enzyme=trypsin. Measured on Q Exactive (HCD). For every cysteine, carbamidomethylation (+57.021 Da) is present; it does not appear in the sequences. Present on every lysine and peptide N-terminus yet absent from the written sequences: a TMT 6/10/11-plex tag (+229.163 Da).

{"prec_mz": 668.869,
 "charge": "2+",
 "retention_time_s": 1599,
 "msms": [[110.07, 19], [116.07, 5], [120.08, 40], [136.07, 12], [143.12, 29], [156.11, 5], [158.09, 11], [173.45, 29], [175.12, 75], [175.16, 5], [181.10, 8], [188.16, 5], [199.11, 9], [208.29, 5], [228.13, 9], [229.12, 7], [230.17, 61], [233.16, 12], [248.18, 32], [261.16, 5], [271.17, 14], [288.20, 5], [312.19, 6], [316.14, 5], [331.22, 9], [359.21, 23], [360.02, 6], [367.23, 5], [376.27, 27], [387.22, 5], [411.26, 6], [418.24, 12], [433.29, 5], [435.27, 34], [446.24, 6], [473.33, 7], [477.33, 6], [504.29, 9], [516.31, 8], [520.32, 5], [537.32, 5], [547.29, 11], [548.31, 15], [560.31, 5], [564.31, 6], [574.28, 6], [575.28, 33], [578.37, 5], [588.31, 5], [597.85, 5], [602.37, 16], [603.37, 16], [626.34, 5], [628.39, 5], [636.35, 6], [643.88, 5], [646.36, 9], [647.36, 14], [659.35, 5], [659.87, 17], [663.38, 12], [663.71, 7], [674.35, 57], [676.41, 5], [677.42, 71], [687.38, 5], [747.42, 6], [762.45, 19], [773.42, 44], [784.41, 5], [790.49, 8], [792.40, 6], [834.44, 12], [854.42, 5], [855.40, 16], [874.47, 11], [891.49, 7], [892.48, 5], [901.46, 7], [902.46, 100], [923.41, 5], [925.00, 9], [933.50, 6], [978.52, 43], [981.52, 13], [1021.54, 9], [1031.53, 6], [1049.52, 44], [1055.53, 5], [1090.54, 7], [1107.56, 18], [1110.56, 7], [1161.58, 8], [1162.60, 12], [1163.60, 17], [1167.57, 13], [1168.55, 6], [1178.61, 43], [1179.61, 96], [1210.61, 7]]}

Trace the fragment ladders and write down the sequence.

Charge 2+ and m/z 668.869 put the neutral mass of the precursor at 1335.723 Da.

y-ion series, C-terminus onward, starting at 19.018 (water plus a proton):
y1 175.12: +156.10 = R
y2 288.20: +113.08 = L/I
y3 435.27: +147.07 = F
y4 564.31: +129.04 = E
y5 663.38: +99.07 = V
y6 762.45: +99.07 = V
y7 891.49: +129.04 = E
y8 978.52: +87.03 = S
MH+ minus the last y ion: 358.21 = E with the terminal +229.16

b ladder, read from the N-terminal end, beginning with a proton (1.007):
b1 359.21: +358.20 = E with the terminal +229.16
b2 446.24: +87.03 = S
b3 575.28: +129.04 = E
b4 674.35: +99.07 = V
b5 773.42: +99.07 = V
b6 902.46: +129.04 = E
b7 1049.52: +147.06 = F
b8 1162.60: +113.08 = L/I
Last b -> MH+ - H2O (whole peptide): 156.12 = R

We match the spectrum to ESEVVEFIR, calculated mass 1335.724 Da. These steps cannot tell L from I.

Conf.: 0.99
Marked peaks:
175.12	y1
288.20	y2
435.27	y3
564.31	y4
663.38	y5
762.45	y6
891.49	y7
978.52	y8
359.21	b1
446.24	b2
575.28	b3
674.35	b4
773.42	b5
902.46	b6
1049.52	b7
1162.60	b8
158.09	y1-NH3
271.17	y2-NH3
418.24	y3-NH3
646.36	y5-NH3
874.47	y7-NH3
331.22	a1
547.29	a3
1021.54	a7
659.87	parent-H2O^2
229.12	internal EV
120.08	imm. F
230.17	cleaved tag
1163.60	b8+i